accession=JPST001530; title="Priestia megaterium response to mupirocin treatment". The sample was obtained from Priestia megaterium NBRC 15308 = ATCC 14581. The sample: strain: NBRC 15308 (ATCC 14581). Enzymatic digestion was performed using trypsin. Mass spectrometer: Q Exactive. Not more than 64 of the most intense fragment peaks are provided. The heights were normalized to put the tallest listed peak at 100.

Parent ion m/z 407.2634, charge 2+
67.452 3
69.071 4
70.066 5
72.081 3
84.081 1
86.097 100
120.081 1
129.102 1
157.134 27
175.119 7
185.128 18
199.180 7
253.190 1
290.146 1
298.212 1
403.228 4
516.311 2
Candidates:
1) IALILDR (70%)
2) LAIILDR (25%)
Labelled peaks (first sequence): imm(L/I) 86.097, a2+ 157.134, y1+ 175.119, b2+ 185.128, y2+ 290.146, b3+ 298.212, y3+ 403.228, y4+ 516.311